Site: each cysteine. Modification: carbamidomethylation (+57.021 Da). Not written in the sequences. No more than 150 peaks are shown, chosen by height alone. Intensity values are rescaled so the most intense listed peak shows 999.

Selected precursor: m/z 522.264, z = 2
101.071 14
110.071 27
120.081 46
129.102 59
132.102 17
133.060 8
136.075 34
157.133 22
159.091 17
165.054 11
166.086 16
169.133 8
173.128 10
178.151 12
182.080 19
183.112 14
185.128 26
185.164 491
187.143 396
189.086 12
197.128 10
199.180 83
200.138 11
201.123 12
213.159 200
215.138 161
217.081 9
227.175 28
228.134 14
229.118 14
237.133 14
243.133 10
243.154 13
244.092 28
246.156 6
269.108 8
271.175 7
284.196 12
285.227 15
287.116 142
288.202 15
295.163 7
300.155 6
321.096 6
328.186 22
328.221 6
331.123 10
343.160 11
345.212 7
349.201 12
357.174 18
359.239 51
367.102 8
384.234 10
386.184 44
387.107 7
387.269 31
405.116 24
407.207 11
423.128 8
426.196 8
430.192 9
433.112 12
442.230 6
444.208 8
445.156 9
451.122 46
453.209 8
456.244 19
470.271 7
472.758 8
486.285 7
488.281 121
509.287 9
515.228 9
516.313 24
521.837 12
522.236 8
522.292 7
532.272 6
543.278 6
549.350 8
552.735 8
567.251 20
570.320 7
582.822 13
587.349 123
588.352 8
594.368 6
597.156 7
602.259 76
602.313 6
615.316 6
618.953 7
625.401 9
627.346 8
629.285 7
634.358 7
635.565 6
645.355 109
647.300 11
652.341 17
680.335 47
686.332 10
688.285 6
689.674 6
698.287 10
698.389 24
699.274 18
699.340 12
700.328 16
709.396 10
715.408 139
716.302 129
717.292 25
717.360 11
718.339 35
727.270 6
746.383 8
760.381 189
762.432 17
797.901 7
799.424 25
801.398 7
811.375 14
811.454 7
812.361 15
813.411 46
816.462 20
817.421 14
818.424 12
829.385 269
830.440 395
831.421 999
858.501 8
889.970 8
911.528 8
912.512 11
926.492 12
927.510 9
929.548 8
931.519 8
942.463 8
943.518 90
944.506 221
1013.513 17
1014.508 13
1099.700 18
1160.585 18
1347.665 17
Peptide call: TLLNSEVHM
Confidence in the match: 0.99
Modifications: none
Monoisotopic mass: 1042.5117 Da
Source protein: DNA-directed RNA polymerase II subunit RPB4 (POLR2D, O15514)
Protein positions: 31-39
Stretches of unproven order: H8-M9
Assignments: 110.071 = Imm-H, 187.143 = a(2), 197.128 = b(2)-H2O, 215.138 = b(2), 269.108 = y(2)-H2O, 287.116 = y(2), 328.221 = b(3), 331.123 = internal NSE, 386.184 = y(3), 430.192 = internal NSEV, 444.208 = internal LNSE, 453.209 = internal SEVH, 515.228 = y(4), 602.259 = y(5), 698.287 = y(6)-H2O, 699.274 = y(6)-NH3, 716.302 = y(6), 811.375 = y(7)-H2O, 812.361 = y(7)-NH3, 829.385 = y(7), 942.463 = y(8)

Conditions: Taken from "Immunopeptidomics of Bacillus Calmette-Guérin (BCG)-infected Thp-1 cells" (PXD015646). Proteolytic digestion was not part of the sample preparation. The experiment used Orbitrap Fusion Lumos as its mass spectrometer.